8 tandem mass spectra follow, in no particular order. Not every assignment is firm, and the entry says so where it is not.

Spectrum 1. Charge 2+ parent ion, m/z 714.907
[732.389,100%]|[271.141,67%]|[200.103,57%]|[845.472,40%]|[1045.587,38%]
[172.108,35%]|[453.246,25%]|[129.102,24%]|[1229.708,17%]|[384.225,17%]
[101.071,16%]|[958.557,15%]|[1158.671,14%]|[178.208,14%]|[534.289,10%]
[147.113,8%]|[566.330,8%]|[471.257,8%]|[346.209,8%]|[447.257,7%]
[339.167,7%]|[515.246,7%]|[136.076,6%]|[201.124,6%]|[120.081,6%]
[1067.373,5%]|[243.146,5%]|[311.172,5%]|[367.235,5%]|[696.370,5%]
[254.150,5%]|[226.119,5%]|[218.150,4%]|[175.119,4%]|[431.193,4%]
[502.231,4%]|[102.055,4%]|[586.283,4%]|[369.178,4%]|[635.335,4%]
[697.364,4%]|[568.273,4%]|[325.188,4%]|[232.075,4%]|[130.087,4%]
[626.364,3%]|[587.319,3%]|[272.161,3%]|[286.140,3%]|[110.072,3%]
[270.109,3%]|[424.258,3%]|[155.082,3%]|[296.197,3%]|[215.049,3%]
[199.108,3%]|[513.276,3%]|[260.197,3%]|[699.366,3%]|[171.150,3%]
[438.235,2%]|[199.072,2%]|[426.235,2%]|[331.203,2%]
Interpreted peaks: no ion series assigned
Suggested sequence: no confident match

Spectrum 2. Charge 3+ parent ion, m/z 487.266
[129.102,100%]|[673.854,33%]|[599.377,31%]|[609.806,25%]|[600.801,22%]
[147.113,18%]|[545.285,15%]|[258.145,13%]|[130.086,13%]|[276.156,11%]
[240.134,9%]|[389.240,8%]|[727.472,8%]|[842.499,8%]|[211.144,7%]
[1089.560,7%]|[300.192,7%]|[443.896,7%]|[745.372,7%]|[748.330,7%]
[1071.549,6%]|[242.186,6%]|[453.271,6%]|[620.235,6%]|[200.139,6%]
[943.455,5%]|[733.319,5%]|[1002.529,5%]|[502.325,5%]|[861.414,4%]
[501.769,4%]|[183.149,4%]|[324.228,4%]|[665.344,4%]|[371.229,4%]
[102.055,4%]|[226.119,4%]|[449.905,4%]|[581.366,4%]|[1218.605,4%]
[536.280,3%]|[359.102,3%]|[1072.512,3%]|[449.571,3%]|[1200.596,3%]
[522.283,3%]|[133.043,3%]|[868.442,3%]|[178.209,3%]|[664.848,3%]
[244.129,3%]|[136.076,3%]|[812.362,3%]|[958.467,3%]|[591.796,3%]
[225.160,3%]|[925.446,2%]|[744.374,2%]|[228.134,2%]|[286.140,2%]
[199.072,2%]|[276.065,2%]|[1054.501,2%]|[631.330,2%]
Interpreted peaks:
147.113 → y1 +K
276.156 → y2 +E
389.240 → y3 +I
502.325 → y4 +L
1089.560 → y9
545.285 → y9²⁺
258.145 → b2 +[Acetyl]-SK
371.229 → b3 +L
958.467 → b8
1071.549 → b9 +L
536.280 → b9²⁺
129.102 → y1-H2O
130.086 → y1-NH3
240.134 → b2-H2O
102.055 → a1
Suggested sequence: [Acetyl]-SKLETIN[Deamidated]ELIEK
Probability: 99%
Molecular formula: C64H110N14O24 | Calculated monoisotopic mass: 1458.7817 Da

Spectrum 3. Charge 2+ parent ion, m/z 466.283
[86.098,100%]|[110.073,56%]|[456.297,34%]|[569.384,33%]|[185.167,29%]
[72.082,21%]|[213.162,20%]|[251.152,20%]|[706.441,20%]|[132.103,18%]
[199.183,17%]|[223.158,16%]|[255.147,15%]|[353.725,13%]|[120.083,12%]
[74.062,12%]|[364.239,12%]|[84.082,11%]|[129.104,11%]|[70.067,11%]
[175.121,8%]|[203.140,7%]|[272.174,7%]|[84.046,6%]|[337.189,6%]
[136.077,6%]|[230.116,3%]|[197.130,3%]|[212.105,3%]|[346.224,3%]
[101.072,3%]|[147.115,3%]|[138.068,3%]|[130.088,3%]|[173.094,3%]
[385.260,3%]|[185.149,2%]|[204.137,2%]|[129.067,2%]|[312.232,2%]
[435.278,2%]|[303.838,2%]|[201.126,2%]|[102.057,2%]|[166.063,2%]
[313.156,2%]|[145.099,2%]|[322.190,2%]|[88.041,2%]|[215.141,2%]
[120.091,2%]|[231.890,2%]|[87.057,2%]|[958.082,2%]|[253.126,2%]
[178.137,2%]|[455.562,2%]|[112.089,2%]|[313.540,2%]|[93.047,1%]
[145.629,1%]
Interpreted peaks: no ion series assigned
Suggested sequence: no confident match

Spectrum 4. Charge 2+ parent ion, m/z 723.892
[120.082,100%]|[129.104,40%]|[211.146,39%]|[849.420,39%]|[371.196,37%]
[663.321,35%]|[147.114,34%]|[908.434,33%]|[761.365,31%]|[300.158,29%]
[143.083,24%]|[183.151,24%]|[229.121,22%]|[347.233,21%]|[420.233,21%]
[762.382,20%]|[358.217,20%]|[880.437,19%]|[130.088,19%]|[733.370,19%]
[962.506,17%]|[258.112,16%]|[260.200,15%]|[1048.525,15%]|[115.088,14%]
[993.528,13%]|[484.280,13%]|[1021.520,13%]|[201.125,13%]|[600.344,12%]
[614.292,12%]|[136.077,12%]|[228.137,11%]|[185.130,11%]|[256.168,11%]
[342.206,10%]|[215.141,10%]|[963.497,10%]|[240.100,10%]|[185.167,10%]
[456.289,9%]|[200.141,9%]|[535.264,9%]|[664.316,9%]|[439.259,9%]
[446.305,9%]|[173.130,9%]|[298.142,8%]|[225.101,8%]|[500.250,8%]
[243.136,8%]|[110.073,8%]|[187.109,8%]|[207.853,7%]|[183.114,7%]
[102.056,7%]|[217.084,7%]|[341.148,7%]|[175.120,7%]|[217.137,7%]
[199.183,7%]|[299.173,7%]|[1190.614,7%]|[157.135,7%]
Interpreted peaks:
147.114 → y1 +K
260.200 → y2 +L
420.233 → y3 +C[Carbamidomethyl]
535.264 → y4 +D
663.321 → y6 +GA
762.382 → y7 +V
849.420 → y8 +S
962.506 → y9 +I
1190.614 → y11 +DL
143.083 → b2 +AA
256.168 → b3 +L
371.196 → b4 +D
484.280 → b5 +L
129.104 → y1-H2O
130.088 → y1-NH3
115.088 → a2
456.289 → a5
228.137 → VGA internal
300.158 → ALD internal
342.206 → LDL internal
664.316 → y6 M+1
963.497 → y9 M+1
Suggested sequence: AALDLISVGADC[Carbamidomethyl]LK picked at isotope +1
Probability: 99%
Molecular formula: C62H108N16O21S | Calculated monoisotopic mass: 1444.7596 Da

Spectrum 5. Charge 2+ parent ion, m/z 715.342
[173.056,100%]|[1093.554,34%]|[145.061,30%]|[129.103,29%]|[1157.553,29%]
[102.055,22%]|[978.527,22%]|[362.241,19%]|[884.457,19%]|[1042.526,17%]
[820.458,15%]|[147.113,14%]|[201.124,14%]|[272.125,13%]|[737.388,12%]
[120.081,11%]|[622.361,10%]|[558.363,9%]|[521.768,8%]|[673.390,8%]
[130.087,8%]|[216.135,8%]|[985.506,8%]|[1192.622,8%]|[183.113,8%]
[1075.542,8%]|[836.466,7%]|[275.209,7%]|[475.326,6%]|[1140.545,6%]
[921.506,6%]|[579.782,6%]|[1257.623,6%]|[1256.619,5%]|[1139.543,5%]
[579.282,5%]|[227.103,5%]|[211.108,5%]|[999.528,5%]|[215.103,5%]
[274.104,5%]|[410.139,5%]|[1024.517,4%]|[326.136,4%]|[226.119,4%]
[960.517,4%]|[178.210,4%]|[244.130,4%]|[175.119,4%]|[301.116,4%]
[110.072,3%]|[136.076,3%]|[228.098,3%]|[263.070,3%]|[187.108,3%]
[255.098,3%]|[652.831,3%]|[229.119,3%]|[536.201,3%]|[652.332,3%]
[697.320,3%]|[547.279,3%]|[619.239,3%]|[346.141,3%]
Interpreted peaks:
147.113 → y1 +K
275.209 → y2 +K
362.241 → y3 +S
475.326 → y4 +I
622.361 → y5 +M[Oxidation]
737.388 → y6 +D
884.457 → y7 +F
985.506 → y8 +T
1042.526 → y9 +G
521.768 → y9²⁺
1157.553 → y10 +D
579.282 → y10²⁺
1256.619 → y11 +V
129.103 → y1-H2O
130.087 → y1-NH3
558.363 → y5-CH4SO
673.390 → y6-CH4SO
820.458 → y7-CH4SO
921.506 → y8-CH4SO
978.527 → y9-CH4SO
1024.517 → y9-H2O
1093.554 → y10-CH4SO
1139.543 → y10-H2O
547.279 → y10-CH4SO²⁺
1192.622 → y11-CH4SO
272.125 → VDG internal
274.104 → DGT internal
410.139 → FDM[Oxidation] internal
102.055 → E immonium
120.081 → F immonium
579.782 → y10²⁺ M+1
1140.545 → y10-H2O M+1
1257.623 → y11 M+1
Suggested sequence: [Acetyl]-EVDGTFDM[Oxidation]ISKK picked at isotope +2
Probability: 99%
Molecular formula: C61H98N14O23S | Calculated monoisotopic mass: 1426.6650 Da

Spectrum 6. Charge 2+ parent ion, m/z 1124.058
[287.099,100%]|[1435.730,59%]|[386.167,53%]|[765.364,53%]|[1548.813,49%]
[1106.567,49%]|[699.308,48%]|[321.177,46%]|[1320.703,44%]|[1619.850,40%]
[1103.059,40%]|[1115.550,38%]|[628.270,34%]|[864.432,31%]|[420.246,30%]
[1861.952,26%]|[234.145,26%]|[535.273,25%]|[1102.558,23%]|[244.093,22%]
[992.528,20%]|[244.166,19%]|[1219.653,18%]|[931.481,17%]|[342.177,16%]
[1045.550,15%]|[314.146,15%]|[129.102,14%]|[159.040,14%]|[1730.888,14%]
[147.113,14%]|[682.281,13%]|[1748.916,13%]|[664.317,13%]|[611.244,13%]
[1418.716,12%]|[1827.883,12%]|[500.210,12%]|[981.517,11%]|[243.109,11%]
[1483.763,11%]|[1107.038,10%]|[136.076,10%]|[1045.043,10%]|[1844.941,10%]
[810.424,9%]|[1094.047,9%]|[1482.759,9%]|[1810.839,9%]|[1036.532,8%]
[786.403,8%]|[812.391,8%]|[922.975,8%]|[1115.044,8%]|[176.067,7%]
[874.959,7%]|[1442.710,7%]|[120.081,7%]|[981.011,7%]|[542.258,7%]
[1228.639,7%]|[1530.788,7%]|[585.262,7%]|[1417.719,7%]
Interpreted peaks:
147.113 → y1 +K
234.145 → y2 +S
321.177 → y3 +S
420.246 → y4 +V
535.273 → y5 +D
664.317 → y6 +E
765.364 → y7 +T
864.432 → y8 +V
992.528 → y9 +K
1106.567 → y10 +N
1219.653 → y11 +I
1320.703 → y12 +T
1435.730 → y13 +D
1548.813 → y14 +L
1619.850 → y15 +A
810.424 → y15²⁺
1861.952 → y17 +NQ
931.481 → y17²⁺
981.011 → y18²⁺ +V
1482.759 → b13
129.102 → y1-H2O
1417.719 → y13-H2O
1418.716 → y13-NH3
1730.888 → y16-NH3
1844.941 → y17-NH3
922.975 → y17-NH3²⁺
1036.532 → y19-H2O²⁺
1810.839 → b16-NH3
1115.044 → p-H2O²⁺
1115.550 → p-NH3²⁺
243.109 → NQ internal
314.146 → NQA internal
342.177 → VNQ internal
981.517 → y18²⁺ M+1
1483.763 → b13 M+1
Suggested sequence: [Acetyl]-DQ[Deamidated]VNQALDTINKVTEDVSSK
Probability: 90%
Molecular formula: C93H155N25O39 | Calculated monoisotopic mass: 2246.0914 Da

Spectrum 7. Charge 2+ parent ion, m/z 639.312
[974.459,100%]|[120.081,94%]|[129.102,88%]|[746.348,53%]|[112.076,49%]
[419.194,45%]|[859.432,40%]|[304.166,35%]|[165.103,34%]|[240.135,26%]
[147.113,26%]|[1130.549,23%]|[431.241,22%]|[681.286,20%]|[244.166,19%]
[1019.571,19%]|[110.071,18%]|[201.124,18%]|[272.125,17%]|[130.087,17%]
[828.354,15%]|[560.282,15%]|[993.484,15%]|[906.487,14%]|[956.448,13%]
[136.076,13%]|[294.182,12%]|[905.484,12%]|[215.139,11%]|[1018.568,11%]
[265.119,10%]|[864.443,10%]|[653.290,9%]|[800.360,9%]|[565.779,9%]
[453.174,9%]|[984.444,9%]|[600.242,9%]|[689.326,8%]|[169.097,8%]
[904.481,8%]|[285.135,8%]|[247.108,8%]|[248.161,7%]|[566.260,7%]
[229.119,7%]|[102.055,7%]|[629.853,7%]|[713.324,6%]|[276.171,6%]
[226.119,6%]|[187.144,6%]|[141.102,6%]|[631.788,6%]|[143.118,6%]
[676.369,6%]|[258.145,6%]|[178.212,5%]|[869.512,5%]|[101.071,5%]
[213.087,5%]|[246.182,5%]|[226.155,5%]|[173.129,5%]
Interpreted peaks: no ion series assigned
Suggested sequence: no peptide assigned

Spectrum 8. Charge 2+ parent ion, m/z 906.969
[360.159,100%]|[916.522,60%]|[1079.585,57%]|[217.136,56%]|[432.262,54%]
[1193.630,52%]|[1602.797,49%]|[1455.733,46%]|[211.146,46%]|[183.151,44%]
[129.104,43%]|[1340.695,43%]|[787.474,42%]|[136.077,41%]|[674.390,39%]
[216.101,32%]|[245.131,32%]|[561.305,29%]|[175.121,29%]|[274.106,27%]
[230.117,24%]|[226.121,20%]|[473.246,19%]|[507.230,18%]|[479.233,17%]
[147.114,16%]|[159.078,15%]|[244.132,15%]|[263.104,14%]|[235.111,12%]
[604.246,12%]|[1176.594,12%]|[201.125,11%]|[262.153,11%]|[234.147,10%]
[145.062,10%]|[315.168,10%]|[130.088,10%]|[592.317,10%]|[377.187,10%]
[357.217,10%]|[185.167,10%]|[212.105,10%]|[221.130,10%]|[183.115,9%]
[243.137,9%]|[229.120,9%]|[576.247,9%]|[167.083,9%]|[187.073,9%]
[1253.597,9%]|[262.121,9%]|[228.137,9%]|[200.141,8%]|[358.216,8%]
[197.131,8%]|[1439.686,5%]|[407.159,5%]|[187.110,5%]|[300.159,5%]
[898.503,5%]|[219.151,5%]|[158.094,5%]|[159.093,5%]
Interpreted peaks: no ion series assigned
Suggested sequence: no confident match

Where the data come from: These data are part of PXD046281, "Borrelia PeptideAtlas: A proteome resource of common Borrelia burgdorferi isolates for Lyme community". Sample organism: Borreliella burgdorferi. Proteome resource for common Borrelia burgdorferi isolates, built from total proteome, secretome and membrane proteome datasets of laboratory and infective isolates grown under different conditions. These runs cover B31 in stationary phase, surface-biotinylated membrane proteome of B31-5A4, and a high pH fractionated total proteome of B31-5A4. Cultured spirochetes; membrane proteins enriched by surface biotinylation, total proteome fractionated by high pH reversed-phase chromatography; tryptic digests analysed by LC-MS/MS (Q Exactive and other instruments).